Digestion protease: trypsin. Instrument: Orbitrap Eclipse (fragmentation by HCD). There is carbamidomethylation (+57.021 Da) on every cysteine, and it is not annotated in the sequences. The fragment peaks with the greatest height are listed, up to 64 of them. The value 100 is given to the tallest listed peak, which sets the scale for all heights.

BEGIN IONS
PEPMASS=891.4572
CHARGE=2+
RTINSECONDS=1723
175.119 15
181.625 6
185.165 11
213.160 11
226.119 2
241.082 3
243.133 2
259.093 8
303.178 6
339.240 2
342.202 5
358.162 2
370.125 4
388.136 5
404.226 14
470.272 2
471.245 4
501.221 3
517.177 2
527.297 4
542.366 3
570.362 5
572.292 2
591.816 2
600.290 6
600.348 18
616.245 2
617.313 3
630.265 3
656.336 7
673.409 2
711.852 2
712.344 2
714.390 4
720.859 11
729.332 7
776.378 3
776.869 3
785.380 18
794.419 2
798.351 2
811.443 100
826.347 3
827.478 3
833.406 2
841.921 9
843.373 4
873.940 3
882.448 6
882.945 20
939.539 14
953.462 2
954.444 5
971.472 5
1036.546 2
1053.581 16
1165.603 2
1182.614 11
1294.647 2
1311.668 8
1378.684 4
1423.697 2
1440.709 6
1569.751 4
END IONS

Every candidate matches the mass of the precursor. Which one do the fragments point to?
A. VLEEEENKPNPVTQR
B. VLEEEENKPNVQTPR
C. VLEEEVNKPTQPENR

(A)

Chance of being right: 0.99
Peak identities: 175.119 is y1, 185.165 is a2, 213.160 is b2, 241.082 is int(EE-18), 243.133 is int(LE), 259.093 is int(EE), 303.178 is y2, 342.202 is b3, 370.125 is int(EEE-18), 388.136 is int(EEE), 404.226 is y3, 470.272 is y8^2, 471.245 is b4, 501.221 is int(LEEE), 517.177 is int(EEEE), 527.297 is y9^2, 572.292 is a5, 591.816 is y10^2, 600.290 is b5, 600.348 is y5, 656.336 is y11^2, 711.852 is y12-18^2, 712.344 is y12-17^2, 714.390 is y6, 720.859 is y12^2, 729.332 is b6, 776.378 is y13-18^2, 776.869 is y13-17^2, 785.380 is y13^2, 794.419 is y7-17, 811.443 is y7, 826.347 is b7-17, 833.406 is y14-17^2, 841.921 is y14^2, 843.373 is b7, 882.448 is precursor-18^2, 882.945 is precursor-17^2, 939.539 is y8, 953.462 is b8-18, 954.444 is b8-17, 971.472 is b8, 1036.546 is y9-17, 1053.581 is y9, 1165.603 is y10-17, 1182.614 is y10, 1294.647 is y11-17, 1311.668 is y11, 1378.684 is b12, 1440.709 is y12, 1569.751 is y13